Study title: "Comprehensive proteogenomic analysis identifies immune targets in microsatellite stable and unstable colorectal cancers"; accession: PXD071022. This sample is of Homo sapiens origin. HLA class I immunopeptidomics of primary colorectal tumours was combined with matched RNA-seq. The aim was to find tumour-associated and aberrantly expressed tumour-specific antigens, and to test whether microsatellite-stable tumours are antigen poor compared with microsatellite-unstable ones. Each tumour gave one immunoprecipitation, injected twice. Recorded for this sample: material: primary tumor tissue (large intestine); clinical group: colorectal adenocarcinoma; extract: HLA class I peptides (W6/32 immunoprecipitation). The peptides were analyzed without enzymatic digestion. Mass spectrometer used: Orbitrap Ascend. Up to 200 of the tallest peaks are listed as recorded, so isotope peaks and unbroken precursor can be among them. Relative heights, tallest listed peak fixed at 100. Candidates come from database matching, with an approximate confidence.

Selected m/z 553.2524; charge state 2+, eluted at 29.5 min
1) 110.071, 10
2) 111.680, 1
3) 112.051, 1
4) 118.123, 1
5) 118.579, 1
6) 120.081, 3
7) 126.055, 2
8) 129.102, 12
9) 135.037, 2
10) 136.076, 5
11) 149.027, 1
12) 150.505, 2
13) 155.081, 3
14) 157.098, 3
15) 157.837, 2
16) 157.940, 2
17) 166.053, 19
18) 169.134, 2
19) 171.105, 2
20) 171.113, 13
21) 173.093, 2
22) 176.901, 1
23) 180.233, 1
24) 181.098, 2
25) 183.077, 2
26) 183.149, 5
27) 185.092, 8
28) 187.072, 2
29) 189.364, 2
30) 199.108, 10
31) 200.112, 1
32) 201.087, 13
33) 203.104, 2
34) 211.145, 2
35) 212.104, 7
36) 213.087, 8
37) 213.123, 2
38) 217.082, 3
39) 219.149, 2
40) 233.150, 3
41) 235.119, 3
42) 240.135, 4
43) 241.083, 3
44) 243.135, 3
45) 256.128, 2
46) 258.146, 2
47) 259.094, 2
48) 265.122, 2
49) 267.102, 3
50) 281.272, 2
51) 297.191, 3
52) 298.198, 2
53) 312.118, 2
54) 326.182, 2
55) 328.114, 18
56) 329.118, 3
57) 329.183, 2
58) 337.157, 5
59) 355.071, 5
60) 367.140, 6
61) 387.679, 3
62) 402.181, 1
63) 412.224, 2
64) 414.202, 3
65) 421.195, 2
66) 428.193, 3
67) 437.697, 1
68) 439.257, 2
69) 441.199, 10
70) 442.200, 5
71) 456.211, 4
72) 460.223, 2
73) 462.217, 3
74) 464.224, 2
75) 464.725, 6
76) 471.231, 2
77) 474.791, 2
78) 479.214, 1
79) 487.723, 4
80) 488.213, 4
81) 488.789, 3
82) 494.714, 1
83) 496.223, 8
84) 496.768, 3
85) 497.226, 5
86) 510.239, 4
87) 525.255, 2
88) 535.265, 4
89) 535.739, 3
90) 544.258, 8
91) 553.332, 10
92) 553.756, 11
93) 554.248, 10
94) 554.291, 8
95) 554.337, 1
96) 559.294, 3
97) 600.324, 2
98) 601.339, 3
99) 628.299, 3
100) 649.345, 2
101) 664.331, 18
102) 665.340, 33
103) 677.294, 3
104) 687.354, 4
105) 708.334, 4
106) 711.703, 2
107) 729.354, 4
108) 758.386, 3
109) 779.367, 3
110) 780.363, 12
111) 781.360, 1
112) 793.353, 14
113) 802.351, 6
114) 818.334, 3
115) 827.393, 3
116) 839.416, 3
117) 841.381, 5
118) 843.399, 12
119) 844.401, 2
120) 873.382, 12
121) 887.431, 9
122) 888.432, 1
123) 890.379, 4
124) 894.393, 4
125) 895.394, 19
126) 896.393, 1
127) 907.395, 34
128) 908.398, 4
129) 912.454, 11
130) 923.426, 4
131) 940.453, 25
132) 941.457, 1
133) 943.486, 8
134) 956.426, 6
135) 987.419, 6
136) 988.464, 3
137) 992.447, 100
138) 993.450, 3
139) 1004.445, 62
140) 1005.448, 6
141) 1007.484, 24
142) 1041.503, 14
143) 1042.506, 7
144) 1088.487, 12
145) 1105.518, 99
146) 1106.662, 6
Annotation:
| m/z | ion |
|---|---|
| 1004.445 | y8 |
| 907.395 | y7 |
| 940.453 | b8 |
| 166.053 | y1 |
| 793.353 | y6 |
| 171.113 | a2 |
| 843.399 | y7-CH4SO |
| 912.454 | a8 |
| 199.108 | b2 |
| 987.419 | y8-NH3 |
| 1005.448 | y8 isotope |
| 841.381 | b7 |
| 908.398 | y7 isotope |
| 729.354 | y6-CH4SO |
| 923.426 | b8-NH3 |
| 535.265 | y4 |
| 462.217 | b8-NH3++ |
| 421.195 | b7++ |
| 181.098 | b2-H2O |
| 265.122 | y2 |
| 844.401 | y7-CH4SO isotope |
| 941.457 | b8 isotope |
| 200.112 | b2 isotope |
Best hit: TPNEERNVM(ox) (0.99)
Mods: oxidation on M9
Elemental formula: C43H72N14O18S
Precursor mass error: +3.0 ppm
Source protein: Coatomer subunit beta' (COPB2, P35606)
Observed mass: 1104.490 Da
Stretches of unproven order: R6-N7
Probably co-isolated: LPDDPAKTTM(ox) (2+, m/z 552.77): b2 211.145, y2 267.102, b4 441.199, y6 664.331, y7 779.367, y8 894.393